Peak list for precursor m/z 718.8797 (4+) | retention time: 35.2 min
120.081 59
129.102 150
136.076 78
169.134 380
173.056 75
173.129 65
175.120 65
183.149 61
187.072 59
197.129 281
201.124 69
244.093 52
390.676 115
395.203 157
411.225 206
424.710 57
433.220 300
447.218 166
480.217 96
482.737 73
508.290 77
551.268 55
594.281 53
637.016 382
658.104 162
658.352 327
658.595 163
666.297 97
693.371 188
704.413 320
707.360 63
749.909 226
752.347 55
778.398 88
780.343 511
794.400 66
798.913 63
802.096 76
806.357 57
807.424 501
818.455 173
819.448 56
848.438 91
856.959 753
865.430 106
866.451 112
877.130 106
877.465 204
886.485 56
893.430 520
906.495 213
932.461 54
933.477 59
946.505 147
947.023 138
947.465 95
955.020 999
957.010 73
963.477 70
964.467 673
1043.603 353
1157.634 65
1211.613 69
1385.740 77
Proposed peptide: DAGVHWNLAPVVDINNNPKNPVIGYR 99%
Molecular formula: C129H198N38O37 | Backbone bonds with an ion: 19 of 25 | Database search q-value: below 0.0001 | Protein match: beta-N-acetylhexosaminidase (Celly_0240, F0RH37) | Position in protein: 188-213 | Organism: Cellulophaga lytica | Neutral mass: 2871.490 Da | Residues whose order the peaks leave open: D1-A2, V4-H5, P18-K19, P21-V22, G24-Y25
Assigned peaks:
120.081 59 unassigned
129.102 150 unassigned
136.076 78 Y immonium
169.134 380 internal PV-28
173.056 75 unassigned
173.129 65 unassigned
175.120 65 y1
183.149 61 unassigned
187.072 59 b2
197.129 281 internal PV
201.124 69 unassigned
244.093 52 b3
390.676 115 b7(2+)
395.203 157 y3
411.225 206 internal PVVD
424.710 57 unassigned
433.220 300 unassigned
447.218 166 b8(2+)
480.217 96 b5
482.737 73 b9(2+)
508.290 77 y4
551.268 55 unassigned
594.281 53 unassigned
637.016 382 y17(3+)
658.104 162 y23(4+)
658.352 327 y23(4+)+i
658.595 163 unassigned
666.297 97 b6
693.371 188 y12(2+)
704.413 320 y6
707.360 63 unassigned
749.909 226 y13(2+)
752.347 55 a7
778.398 88 unassigned
780.343 511 b7
794.400 66 unassigned
798.913 63 y14-17(2+)
802.096 76 unassigned
806.357 57 unassigned
807.424 501 y14(2+)
818.455 173 y7
819.448 56 unassigned
848.438 91 y15-17(2+)
856.959 753 y15(2+)
865.430 106 a8
866.451 112 unassigned
877.130 106 y23(3+)
877.465 204 y23(3+)+i
886.485 56 unassigned
893.430 520 b8
906.495 213 y16(2+)
932.461 54 unassigned
933.477 59 unassigned
946.505 147 y17-17(2+)
947.023 138 unassigned
947.465 95 unassigned
955.020 999 y17(2+)
957.010 73 unassigned
963.477 70 unassigned
964.467 673 b9
1043.603 353 y9
1157.634 65 y10
1211.613 69 unassigned
1385.740 77 y12

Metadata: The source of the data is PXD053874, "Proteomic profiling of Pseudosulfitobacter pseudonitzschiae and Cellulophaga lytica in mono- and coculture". Organisms in this study: Cellulophaga lytica and Pseudosulfitobacter pseudonitzschiae. Experimental condition: material: cells from agar colonies; medium: RMAR agar (1.2% agar). Peptides were generated by digestion with trypsin. Data were collected with HCD fragmentation on Orbitrap Exploris 480.